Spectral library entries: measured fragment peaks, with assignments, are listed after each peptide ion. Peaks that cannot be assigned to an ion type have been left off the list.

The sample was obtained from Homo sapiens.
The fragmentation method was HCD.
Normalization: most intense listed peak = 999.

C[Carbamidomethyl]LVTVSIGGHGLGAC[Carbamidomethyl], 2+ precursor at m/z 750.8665
110.071 414 Imm-H
133.043 158 a1
173.128 59 internal VT-CO
179.048 163 y1
183.113 58 internal VT-H2O
185.164 382 internal LV-CO
201.123 78 internal VT
213.159 162 internal LV
246.127 999 a2
252.108 64 internal GGH
274.121 831 b2
299.171 56 internal GLGA
373.189 412 b3
456.227 256 b4-H2O
614.271 96 y6
728.312 376 y8
928.428 462 y10
1027.491 222 y11
1128.546 445 y12
Confidence: confident, 99%

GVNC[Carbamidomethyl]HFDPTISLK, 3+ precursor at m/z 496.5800
110.071 102 Imm-H
120.080 24 Imm-F
129.102 999 a2
130.086 63 y1-NH3
147.112 143 y1
157.097 153 b2
260.196 54 y2
275.080 43 internal NC[Carbamidomethyl]
298.096 23 internal C[Carbamidomethyl]H
329.709 84 y6 2+
347.228 119 y3
399.223 19 internal PTIS
400.161 29 internal HFD
412.138 72 internal NC[Carbamidomethyl]H
460.312 51 y4
529.286 183 y9 2+
559.208 31 internal NC[Carbamidomethyl]HF
560.188 25 internal C[Carbamidomethyl]HFD
561.358 34 y5
609.302 92 y10 2+
640.401 19 y6-H2O
657.315 30 y11-H2O 2+
657.810 94 y11-NH3 2+
658.412 225 y6
666.322 402 y11 2+
773.440 73 y7
830.326 33 b7
920.507 133 y8
1057.567 76 y9
Confidence: confident, 99%